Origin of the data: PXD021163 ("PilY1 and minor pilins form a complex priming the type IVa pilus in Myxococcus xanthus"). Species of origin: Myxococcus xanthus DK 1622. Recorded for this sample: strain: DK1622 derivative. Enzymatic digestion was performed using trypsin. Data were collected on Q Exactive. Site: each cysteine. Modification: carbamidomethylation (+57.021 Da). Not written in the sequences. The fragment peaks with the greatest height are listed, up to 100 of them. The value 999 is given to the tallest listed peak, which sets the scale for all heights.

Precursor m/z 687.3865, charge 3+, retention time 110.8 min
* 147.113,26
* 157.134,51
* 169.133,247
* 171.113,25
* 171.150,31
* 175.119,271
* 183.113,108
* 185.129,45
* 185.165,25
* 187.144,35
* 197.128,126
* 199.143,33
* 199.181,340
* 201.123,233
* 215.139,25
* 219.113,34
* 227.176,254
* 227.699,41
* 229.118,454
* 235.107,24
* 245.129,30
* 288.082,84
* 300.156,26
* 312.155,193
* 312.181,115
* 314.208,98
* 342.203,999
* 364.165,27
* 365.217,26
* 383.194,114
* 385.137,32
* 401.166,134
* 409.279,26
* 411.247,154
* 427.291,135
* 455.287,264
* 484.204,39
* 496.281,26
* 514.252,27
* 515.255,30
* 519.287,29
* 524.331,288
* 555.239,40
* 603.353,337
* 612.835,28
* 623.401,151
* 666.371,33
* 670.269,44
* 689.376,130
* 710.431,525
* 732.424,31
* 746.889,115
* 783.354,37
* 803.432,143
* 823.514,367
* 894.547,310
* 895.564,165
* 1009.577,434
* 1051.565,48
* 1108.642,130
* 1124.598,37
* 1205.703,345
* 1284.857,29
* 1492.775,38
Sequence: LDILIN(+0.98)GDPVDALSVIVHR
P(correct): 0.99
Lower-ranked matches: n/a
Formula: C92H154N24O29 | Monoisotopic mass: 2059.1314 Da | Error: +3.1 ppm | Matched intensity: 88% | Cleavages seen: 16 of 18 | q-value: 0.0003 | Protein's organism: Myxococcus xanthus
Peak assignments: internal AL-CO at 157.134, internal PV-CO at 169.133, y1 at 175.119, internal AL at 185.129, internal PV at 197.128, internal IL-CO at 199.181, a2 at 201.123, internal IL at 227.176, b2 at 229.118, internal N(+0.98)GD at 288.082, internal DAL at 300.156, internal DPV at 312.155, y2 at 312.181, a3 at 314.208, b3 at 342.203, internal PVDA at 383.194, internal N(+0.98)GDP at 385.137, internal IN(+0.98)GD at 401.166, y3 at 411.247, a4 at 427.291, b4 at 455.287, y9-H2O^2+ at 496.281, y4 at 524.331, y11^2+ at 603.353, y5 at 623.401, b6-NH3 at 666.371, y13^2+ at 689.376, y6 at 710.431, y14^2+ at 746.889, y15^2+ at 803.432, y7 at 823.514, y8 at 894.547, y9 at 1009.577, b10 at 1051.565, y10 at 1108.642, y11 at 1205.703, y14 at 1492.775